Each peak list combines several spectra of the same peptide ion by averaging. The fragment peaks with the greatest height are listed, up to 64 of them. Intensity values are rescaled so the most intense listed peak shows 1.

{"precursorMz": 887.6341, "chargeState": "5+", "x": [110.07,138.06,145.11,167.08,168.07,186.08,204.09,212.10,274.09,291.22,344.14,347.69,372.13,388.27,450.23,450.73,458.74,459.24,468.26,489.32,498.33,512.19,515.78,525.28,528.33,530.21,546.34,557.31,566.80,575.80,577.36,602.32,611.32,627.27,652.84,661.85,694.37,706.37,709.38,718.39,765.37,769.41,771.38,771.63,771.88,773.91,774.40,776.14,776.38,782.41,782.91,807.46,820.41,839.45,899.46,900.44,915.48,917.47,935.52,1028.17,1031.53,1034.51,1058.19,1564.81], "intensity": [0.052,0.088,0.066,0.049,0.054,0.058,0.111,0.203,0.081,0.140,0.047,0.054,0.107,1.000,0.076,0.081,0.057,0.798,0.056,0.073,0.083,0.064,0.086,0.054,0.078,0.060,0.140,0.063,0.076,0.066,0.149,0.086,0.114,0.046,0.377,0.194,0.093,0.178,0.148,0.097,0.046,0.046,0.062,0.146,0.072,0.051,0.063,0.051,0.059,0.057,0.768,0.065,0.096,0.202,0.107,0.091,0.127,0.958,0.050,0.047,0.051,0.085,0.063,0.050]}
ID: (+144.10)-VTPDHIQNTATLEITSPTTES(+79.97)PHSYTSTAVIPNC(+57.02)GTPK(+144.10), 35%; or (+144.10)-VTPDHIQNTATLEITS(+79.97)PTTESPHSYTSTAVIPNC(+57.02)GTPK(+144.10), 20%; or (+144.10)-VTPDHIQNTATLEITSPTTESPHSY(+79.97)TSTAVIPNC(+57.02)GTPK(+144.10), 10%; or (+144.10)-VTPDHIQNTATLEITSPTTESPHS(+79.97)YTSTAVIPNC(+57.02)GTPK(+144.10), 10%; or another sequence or form, 25%
Explained peaks (best match):
m/z 291.22: y1
m/z 388.27: y2
m/z 489.32: y3
m/z 546.34: y4
m/z 706.37: y5
m/z 820.41: y6
m/z 917.47: y7
m/z 459.24: y7 2+
m/z 515.78: y8 2+
m/z 557.31: b4
m/z 694.37: b5
m/z 347.69: b5 2+
m/z 807.46: b6
m/z 935.52: b7
m/z 468.26: b7 2+
m/z 525.28: b8 2+
m/z 575.80: b9 2+
m/z 611.32: b10 2+
m/z 661.85: b11 2+
m/z 718.39: b12 2+
m/z 1564.81: b13
m/z 782.91: b13 2+
m/z 839.45: b14 2+
m/z 528.33: y4-H2O
m/z 899.46: y7-H2O
m/z 900.44: y7-NH3
m/z 450.23: y7-H2O 2+
m/z 450.73: y7-NH3 2+
m/z 1031.53: b8-H2O
m/z 566.80: b9-H2O 2+
m/z 602.32: b10-H2O 2+
m/z 652.84: b11-H2O 2+
m/z 709.38: b12-H2O 2+
m/z 773.91: b13-H2O 2+
m/z 774.40: b13-NH3 2+
m/z 212.10: internal-PN
m/z 372.13: internal-PNC(+57.02)
m/z 530.21: internal-PNC(+57.02)GT
m/z 110.07: imm(H)
m/z 145.11: whole tag

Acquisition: The sample analysed here came from Mus musculus. Acquired with HCD fragmentation.